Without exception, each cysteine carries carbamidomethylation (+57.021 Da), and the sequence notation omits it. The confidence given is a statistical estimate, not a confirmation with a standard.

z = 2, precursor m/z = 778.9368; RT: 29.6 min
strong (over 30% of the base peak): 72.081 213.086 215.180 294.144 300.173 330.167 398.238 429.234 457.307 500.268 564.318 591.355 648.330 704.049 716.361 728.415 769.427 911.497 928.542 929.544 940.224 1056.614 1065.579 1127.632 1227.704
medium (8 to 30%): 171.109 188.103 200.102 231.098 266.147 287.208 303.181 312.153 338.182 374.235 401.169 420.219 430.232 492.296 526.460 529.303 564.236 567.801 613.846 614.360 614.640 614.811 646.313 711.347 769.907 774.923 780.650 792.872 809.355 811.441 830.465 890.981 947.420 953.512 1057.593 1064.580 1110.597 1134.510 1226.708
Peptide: (+43.01)-STVVAQSLHVFGLR
Conf.: 80%
Not ruled out: -
Measured neutral mass: 1555.859 Da
Annotation:
  72.081 Imm-V
  338.182 int(SLH)
  430.232 b4
  492.296 y4
  564.318 y10 2+
  591.355 y5
  613.846 y11 2+
  716.361 b7
  728.415 y6
  811.441 b8-H2O
  911.497 y8-NH3
  928.542 y8
  1056.614 y9
  1065.579 b10
  1110.597 y10-NH3
  1127.632 y10
  1226.708 y11

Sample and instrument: The sample was digested using trypsin. Method used for fragmentation: CID.